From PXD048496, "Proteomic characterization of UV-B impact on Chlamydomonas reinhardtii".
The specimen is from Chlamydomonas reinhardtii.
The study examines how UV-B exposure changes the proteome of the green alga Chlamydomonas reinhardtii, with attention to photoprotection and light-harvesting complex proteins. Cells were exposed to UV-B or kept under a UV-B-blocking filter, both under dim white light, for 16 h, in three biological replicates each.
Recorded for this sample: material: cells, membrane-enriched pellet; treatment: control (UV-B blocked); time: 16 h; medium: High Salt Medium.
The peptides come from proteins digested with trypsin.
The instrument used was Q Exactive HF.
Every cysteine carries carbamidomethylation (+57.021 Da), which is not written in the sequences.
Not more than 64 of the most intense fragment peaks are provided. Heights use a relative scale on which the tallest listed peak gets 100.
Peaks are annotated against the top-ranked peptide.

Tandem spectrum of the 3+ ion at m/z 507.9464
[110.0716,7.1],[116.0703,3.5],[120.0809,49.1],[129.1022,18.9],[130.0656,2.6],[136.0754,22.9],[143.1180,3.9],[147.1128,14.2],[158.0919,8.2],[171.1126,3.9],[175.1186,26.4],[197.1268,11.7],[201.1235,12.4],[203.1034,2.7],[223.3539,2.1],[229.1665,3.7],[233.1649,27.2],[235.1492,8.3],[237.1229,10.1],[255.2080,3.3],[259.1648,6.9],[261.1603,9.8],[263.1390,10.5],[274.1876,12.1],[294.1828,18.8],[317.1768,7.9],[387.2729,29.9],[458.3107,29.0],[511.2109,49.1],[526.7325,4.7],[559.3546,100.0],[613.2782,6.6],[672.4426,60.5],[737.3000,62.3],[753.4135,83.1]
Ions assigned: 175.12 is y1 +R, 274.19 is y2 +V, 387.27 is y3 +L, 458.31 is y4 +A, 559.35 is y5 +T, 672.44 is y6 +L, 511.21 is b5, 737.30 is b7 +PE, 158.09 is y1-17, 110.07 is imm(H)
Best hit: AAAHCPELLTALVR 99%
PTMs: only the fixed ones
Explained intensity: 52%
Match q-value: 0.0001
Source protein: Uncharacterized protein (CHLRE_07g353700v5, A0A2K3DLG9)
Residues: 154-167
Measured neutral mass: 1520.817 Da
Order not shown by the fragments: A1-C5, P6-E7